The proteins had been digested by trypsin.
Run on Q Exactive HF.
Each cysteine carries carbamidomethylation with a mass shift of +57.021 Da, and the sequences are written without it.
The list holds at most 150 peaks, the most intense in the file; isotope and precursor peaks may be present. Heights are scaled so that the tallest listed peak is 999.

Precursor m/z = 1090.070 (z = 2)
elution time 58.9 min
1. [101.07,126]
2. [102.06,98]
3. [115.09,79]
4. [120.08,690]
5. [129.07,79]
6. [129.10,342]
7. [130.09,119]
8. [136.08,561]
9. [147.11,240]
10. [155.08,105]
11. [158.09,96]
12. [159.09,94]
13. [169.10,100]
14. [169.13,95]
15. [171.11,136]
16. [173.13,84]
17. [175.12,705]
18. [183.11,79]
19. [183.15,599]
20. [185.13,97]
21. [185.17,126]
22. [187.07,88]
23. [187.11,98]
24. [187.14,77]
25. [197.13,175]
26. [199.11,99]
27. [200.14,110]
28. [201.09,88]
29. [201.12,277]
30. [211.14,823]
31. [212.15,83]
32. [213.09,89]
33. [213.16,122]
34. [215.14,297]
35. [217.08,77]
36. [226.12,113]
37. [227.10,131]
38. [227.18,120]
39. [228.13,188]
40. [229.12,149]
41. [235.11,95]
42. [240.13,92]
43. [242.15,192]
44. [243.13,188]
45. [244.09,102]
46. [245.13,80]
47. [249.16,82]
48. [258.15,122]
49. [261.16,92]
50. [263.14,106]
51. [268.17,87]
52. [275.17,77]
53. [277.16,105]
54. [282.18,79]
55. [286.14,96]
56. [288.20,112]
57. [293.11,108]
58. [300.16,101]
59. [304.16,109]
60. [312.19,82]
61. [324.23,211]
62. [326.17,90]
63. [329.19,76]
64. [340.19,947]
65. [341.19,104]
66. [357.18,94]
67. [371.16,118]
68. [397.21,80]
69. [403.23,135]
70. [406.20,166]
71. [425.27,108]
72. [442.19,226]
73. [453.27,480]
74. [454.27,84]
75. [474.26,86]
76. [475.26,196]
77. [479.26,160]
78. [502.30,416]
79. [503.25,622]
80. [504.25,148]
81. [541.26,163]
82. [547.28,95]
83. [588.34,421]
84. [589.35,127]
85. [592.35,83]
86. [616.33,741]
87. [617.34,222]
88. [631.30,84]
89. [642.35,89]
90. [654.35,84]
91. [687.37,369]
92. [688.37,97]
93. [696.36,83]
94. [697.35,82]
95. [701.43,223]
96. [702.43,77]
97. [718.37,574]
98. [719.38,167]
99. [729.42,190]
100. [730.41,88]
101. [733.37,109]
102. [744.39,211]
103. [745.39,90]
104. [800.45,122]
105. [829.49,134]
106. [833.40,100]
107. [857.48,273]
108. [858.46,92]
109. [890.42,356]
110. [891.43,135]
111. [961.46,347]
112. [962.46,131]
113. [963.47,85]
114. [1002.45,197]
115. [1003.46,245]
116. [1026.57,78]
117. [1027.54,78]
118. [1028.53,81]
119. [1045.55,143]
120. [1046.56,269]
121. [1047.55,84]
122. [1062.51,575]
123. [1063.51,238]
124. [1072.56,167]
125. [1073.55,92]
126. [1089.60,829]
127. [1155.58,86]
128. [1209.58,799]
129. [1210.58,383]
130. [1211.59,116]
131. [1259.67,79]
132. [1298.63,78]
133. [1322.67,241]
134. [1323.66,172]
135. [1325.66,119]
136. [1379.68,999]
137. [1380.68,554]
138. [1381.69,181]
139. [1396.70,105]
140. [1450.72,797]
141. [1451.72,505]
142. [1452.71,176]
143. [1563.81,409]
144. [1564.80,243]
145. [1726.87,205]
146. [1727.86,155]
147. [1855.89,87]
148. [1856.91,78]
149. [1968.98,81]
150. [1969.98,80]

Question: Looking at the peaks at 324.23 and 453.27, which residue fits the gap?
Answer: Difference 129.04, in line with glutamate (E) (residue mass 129.04).

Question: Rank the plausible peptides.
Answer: IPLEYLAGLFTAGDTDVVER, 0.99

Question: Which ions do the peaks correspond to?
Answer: AG-28 internal 101.07, imm(E) 102.06, imm(F) 120.08, AG internal 129.07, imm(Y) 136.08, y1-17 158.09, GL internal 171.11, y1 175.12, a2 183.15, LA internal 185.13, VE-28 internal 201.12, b2 211.14, b2+i 212.15, LE-28 internal 215.14, DT internal 217.08, VE internal 229.12, LAG internal 242.15, LE internal 243.13, AGD internal 244.09, YL-28 internal 249.16, LF internal 261.16, YL internal 277.16, EY internal 293.11, y2 304.16, b3 324.23, PLE internal 340.19, PLE internal+i 341.19, y3 403.23, LEY internal 406.20, a4 425.27, b4 453.27, b4+i 454.27, y4 502.30, PLEY internal 503.25, PLEY internal+i 504.25, a5 588.34, b5 616.33, b5+i 617.34, PLEYLA internal 687.37, PLEYLA internal+i 688.37, a6 701.43, a6+i 702.43, y6 718.37, y6+i 719.38, b6 729.42, b7 800.45, y7 833.40, b8 857.48, y8 890.42, y8+i 891.43, y9 961.46, y9+i 962.46, y9+2i 963.47, y10 1062.51, y10+i 1063.51, y11 1209.58, y11+i 1210.58, y11+2i 1211.59, y12 1322.67, y13 1379.68, y13+i 1380.68, y13+2i 1381.69, y14 1450.72, y14+i 1451.72, y15 1563.81, y15+i 1564.80, y16 1726.87, y16+i 1727.86, y17 1855.89, y17+i 1856.91, y18 1968.98, y18+i 1969.98